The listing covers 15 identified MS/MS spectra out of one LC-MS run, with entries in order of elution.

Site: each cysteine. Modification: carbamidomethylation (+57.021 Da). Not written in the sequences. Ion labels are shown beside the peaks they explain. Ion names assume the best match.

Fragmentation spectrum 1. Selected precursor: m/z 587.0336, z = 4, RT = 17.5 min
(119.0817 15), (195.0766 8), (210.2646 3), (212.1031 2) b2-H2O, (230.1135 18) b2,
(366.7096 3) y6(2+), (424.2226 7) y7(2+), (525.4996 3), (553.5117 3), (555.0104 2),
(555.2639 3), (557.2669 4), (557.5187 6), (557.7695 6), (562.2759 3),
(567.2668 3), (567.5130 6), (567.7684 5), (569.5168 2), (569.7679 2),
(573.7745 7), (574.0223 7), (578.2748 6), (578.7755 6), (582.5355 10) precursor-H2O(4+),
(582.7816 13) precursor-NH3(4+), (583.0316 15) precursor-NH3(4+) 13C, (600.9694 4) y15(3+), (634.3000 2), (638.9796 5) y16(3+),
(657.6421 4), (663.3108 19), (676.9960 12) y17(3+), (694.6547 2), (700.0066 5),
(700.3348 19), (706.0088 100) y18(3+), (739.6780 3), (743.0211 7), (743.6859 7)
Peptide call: TQSNNAENKRPEEDRESGRK, 0.90
Molecular formula: C91H153N35O38
Calculated mass: 2344.1116 Da
Explained intensity: 53%
Backbone bonds with an ion: 6 of 19
Stretches of unproven order: T1-Q2, A6-E13, R15-K20

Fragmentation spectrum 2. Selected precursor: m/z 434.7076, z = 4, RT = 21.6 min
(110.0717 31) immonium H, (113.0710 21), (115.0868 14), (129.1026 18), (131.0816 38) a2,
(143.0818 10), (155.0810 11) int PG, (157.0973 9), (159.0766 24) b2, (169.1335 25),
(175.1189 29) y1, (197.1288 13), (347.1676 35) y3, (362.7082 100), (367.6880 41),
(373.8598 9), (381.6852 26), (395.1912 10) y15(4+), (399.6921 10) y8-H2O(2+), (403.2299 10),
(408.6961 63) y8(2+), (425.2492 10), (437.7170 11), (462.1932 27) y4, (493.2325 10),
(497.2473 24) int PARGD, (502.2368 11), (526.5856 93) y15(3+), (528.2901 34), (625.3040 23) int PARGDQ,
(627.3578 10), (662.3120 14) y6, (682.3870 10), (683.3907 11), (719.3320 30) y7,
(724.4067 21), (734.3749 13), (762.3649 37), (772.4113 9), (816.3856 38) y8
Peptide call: GTPARGDQHPGSIDGDR, 0.90
Molecular formula: C69H110N26O27
Calculated mass: 1734.8034 Da
Explained intensity: 51%
Backbone bonds with an ion: 7 of 16
Stretches of unproven order: G1-T2, P3-H9, S12-I13, G15-D16

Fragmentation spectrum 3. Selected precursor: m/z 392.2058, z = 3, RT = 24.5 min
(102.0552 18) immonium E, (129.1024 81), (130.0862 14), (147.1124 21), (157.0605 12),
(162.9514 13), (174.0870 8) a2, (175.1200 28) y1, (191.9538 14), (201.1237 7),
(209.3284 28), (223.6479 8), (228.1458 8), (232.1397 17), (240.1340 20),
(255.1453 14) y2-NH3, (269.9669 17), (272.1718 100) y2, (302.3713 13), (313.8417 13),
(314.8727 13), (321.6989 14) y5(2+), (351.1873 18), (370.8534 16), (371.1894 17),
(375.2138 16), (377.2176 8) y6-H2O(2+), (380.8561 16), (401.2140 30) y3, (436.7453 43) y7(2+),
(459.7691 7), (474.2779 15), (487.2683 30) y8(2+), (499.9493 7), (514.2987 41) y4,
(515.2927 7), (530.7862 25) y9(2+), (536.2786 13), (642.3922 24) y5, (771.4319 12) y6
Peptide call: NSTTEKIEPR, 0.99
Molecular formula: C48H83N15O19
Calculated mass: 1173.5990 Da
Explained intensity: 48%
Backbone bonds with an ion: 9 of 9
Stretches of unproven order: none

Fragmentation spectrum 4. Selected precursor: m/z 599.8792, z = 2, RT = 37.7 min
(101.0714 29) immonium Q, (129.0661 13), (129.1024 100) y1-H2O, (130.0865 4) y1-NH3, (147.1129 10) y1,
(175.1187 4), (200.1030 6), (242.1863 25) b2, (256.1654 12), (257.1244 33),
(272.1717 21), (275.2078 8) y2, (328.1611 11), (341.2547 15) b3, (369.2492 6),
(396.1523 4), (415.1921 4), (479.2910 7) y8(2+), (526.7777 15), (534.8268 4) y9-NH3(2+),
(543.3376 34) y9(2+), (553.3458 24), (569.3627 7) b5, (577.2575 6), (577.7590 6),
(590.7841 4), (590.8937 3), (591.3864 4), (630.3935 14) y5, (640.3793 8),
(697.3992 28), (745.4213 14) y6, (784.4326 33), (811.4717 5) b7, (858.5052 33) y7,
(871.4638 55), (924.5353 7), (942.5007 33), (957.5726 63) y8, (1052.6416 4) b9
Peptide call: IKVLDNQIKK, 0.99
Molecular formula: C54H99N15O15
Calculated mass: 1197.7445 Da
Explained intensity: 53%
Backbone bonds with an ion: 8 of 9
Stretches of unproven order: N6-Q7

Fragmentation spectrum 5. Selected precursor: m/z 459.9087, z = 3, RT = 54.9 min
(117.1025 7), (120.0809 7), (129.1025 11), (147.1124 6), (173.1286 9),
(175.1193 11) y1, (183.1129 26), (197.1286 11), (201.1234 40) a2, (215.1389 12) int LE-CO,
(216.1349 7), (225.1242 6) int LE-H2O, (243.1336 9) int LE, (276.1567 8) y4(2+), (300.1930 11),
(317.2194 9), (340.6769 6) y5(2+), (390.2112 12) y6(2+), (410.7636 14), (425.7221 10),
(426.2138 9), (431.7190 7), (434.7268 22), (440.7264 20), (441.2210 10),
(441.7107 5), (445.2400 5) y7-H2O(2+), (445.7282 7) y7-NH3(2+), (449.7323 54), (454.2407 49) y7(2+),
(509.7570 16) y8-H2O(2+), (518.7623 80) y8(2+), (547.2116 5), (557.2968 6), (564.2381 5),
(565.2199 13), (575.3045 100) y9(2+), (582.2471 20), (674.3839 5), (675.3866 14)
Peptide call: EVLEQVERGYR, 0.99
Molecular formula: C59H96N18O20
Calculated mass: 1376.7048 Da
Explained intensity: 53%
Backbone bonds with an ion: 7 of 10
Stretches of unproven order: E1-V2, R8-Y10

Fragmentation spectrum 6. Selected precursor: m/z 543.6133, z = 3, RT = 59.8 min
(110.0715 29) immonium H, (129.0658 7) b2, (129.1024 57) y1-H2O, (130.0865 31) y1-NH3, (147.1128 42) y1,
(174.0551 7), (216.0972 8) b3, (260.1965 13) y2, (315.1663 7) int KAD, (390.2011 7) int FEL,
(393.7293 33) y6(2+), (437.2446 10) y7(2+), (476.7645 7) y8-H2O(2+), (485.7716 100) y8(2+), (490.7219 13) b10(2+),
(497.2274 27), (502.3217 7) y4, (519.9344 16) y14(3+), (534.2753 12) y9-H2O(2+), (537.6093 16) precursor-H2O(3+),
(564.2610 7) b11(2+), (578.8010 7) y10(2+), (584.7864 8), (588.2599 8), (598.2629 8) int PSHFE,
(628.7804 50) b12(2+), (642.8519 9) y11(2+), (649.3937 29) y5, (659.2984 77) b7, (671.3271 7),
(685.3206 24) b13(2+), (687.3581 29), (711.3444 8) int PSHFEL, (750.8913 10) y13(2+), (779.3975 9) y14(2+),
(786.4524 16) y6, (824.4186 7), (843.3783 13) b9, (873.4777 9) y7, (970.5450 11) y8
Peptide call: AGSEKADPSHFELLK, 0.99
Molecular formula: C72H113N19O24
Calculated mass: 1627.8206 Da
Explained intensity: 88%
Backbone bonds with an ion: 13 of 14
Stretches of unproven order: A6-D7

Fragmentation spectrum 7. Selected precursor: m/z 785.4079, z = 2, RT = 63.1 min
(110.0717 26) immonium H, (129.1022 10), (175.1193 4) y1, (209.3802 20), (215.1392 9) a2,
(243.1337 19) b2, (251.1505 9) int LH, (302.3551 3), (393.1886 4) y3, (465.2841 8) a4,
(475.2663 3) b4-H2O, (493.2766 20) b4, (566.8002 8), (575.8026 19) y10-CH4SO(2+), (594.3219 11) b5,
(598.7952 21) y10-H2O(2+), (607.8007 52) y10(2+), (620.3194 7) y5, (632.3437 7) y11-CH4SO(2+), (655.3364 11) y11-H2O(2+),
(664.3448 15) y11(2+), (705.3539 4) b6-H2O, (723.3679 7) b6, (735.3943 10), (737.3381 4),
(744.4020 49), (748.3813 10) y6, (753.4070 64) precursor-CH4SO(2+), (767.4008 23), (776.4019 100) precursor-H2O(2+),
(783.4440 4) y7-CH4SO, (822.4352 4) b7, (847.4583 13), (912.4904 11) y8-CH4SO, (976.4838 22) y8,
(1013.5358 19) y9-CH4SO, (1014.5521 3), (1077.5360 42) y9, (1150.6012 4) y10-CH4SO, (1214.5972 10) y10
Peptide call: ELLHTEVQNLM[Oxidation]AR, 0.99
Molecular formula: C66H112N20O22S
Calculated mass: 1568.7981 Da
Explained intensity: 79%
Backbone bonds with an ion: 9 of 12
Stretches of unproven order: E1-L2, N9-L10, M11-A12

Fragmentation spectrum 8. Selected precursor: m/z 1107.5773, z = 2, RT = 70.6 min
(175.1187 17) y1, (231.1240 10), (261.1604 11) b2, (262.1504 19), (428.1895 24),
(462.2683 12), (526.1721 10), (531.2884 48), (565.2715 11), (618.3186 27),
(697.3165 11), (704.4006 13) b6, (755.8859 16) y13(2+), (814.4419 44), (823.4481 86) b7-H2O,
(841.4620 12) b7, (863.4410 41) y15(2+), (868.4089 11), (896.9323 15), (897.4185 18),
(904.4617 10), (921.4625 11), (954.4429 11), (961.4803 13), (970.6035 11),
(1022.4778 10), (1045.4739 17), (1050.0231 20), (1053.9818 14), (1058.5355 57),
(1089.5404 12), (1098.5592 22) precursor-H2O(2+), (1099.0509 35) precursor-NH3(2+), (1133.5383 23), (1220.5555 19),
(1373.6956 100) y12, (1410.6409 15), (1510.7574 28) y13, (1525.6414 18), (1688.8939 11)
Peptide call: LFLDSKHPGHYAVYNLSPR, 0.90
Molecular formula: C103H152N28O27
Calculated mass: 2213.1382 Da
Explained intensity: 42%
Backbone bonds with an ion: 5 of 18
Stretches of unproven order: L1-F2, L3-D4, S5-K6, P8-P18

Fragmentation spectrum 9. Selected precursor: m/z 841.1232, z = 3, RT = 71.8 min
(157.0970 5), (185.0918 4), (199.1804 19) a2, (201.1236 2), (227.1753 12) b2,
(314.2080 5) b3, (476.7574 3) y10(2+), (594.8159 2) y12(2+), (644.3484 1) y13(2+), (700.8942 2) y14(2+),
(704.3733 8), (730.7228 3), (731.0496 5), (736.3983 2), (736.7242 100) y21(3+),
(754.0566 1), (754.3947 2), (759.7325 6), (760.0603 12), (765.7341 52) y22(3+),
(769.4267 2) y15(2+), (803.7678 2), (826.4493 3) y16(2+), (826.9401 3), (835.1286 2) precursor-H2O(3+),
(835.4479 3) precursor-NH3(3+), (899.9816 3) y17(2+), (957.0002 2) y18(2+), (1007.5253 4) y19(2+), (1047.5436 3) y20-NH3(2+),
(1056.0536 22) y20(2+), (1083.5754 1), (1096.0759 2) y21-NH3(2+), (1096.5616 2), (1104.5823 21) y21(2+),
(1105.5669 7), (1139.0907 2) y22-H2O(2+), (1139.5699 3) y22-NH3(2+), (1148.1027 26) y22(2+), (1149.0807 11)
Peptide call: LISPPTNFNHLVHVGPANGRPGAR, 0.99
Molecular formula: C112H177N37O30
Calculated mass: 2520.3462 Da
Explained intensity: 80%
Backbone bonds with an ion: 12 of 23
Stretches of unproven order: H13-V14, G15-R24

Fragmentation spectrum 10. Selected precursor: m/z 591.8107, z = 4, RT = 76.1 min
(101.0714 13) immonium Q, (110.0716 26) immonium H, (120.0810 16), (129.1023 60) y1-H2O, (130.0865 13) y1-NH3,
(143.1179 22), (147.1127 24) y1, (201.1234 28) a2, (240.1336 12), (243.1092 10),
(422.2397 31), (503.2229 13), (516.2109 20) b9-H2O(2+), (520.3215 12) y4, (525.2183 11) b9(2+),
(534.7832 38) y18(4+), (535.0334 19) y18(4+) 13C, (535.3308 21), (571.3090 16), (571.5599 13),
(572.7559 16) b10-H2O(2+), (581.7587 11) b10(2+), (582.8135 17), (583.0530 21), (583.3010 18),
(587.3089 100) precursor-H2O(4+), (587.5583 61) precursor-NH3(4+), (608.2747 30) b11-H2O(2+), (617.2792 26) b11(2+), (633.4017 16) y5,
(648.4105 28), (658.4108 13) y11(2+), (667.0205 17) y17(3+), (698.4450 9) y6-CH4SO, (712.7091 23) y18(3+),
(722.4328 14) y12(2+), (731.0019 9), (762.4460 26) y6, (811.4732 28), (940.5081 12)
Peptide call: EVHDSESHQLALQKEILM[Oxidation]LK, 0.99
Molecular formula: C102H170N28O34S
Calculated mass: 2363.2155 Da
Explained intensity: 69%
Backbone bonds with an ion: 10 of 19
Stretches of unproven order: E1-V2, D4-H8, L12-K14, L17-L19

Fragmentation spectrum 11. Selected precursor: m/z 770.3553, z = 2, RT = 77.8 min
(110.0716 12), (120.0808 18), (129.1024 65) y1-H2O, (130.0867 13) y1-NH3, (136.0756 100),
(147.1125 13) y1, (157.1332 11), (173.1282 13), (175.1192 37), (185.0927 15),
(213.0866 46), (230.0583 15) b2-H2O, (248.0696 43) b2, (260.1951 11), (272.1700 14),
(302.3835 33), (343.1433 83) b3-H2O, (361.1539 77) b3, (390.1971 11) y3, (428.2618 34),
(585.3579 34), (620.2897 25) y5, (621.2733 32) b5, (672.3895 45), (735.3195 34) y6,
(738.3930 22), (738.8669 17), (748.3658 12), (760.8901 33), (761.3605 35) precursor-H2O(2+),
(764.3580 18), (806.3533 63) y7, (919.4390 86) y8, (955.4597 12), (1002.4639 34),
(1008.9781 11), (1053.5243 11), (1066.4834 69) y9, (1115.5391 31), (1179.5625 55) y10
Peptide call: CSILM[Oxidation]LADTENEK, 0.99
Molecular formula: C62H106N16O25S2
Calculated mass: 1538.6956 Da
Explained intensity: 54%
Backbone bonds with an ion: 9 of 12
Stretches of unproven order: C1-S2, T9-E10, N11-E12

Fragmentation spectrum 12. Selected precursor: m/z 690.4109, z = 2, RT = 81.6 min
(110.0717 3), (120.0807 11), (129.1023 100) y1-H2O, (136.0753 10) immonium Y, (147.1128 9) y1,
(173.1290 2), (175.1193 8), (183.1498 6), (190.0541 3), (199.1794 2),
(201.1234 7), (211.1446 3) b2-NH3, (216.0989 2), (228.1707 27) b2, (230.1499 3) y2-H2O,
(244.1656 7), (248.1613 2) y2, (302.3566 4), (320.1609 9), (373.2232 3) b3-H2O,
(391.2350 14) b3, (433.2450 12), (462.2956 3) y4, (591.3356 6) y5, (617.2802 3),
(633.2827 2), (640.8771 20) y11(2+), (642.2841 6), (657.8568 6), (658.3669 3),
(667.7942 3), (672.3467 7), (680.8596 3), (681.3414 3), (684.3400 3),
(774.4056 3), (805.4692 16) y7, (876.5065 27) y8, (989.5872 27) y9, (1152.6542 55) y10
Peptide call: VKYLATLETLTK, 0.99
Molecular formula: C64H110N14O19
Calculated mass: 1378.8072 Da
Explained intensity: 73%
Backbone bonds with an ion: 9 of 11
Stretches of unproven order: T6-L7, T9-L10

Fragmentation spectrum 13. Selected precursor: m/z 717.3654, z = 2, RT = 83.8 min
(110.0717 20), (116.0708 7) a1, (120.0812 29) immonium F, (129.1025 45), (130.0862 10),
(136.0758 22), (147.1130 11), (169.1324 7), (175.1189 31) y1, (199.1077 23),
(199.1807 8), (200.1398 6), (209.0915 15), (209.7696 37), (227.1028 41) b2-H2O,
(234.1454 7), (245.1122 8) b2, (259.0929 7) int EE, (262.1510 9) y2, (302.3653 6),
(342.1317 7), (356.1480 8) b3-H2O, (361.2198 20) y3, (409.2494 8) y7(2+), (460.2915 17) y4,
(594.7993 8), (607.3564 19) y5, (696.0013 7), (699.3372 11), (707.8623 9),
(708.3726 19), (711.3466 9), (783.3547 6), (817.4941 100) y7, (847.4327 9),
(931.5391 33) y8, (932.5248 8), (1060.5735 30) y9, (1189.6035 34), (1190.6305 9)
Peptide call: [Acetyl]-TTEENPIFVVSR, 0.99
Molecular formula: C63H100N16O22
Calculated mass: 1432.7198 Da
Explained intensity: 51%
Backbone bonds with an ion: 9 of 11
Stretches of unproven order: T1-T2, P6-I7

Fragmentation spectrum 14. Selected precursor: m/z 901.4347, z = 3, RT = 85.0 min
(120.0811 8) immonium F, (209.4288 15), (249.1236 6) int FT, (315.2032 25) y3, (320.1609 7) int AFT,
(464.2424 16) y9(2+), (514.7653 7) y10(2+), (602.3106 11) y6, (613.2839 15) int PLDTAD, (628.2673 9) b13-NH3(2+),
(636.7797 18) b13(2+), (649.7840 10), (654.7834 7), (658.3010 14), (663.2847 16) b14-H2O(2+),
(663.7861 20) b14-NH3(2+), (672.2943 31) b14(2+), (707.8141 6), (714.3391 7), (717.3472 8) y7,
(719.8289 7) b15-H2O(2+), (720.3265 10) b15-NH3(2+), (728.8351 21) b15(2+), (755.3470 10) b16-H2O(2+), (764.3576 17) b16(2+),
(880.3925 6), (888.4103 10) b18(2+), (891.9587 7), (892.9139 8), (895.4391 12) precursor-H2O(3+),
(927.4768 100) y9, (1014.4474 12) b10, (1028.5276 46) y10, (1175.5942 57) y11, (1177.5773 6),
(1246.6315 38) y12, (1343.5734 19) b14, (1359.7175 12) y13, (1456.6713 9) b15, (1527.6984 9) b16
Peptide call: GAGEEEGRDISNGALAFTPLDTADPAK, 0.90
Molecular formula: C114H180N32O44
Calculated mass: 2701.2831 Da
Explained intensity: 87%
Backbone bonds with an ion: 10 of 26
Stretches of unproven order: G1-I10, S11-G13, P19-L20, T22-D24, P25-K27

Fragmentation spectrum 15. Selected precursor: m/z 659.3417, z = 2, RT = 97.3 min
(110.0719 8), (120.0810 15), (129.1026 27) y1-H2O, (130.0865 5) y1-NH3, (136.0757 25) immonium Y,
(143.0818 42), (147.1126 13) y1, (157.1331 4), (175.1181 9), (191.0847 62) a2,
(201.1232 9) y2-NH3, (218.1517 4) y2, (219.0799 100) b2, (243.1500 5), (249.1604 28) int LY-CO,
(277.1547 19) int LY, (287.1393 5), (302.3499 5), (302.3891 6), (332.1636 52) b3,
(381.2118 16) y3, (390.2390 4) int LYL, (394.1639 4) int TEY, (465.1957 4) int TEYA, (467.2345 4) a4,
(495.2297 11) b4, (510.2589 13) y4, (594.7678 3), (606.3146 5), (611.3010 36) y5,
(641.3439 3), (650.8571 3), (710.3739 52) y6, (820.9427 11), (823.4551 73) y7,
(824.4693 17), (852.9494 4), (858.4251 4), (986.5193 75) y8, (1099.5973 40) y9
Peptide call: SMLYLVTEYAK, 0.99
Molecular formula: C61H96N12O18S
Calculated mass: 1316.6686 Da
Explained intensity: 82%
Backbone bonds with an ion: 9 of 10
Stretches of unproven order: S1-M2

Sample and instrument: The sample was sourced from Homo sapiens. Experimental condition: material: cultured breast cancer cells. Protease for the digest: trypsin. The experiment used HCD for fragmentation.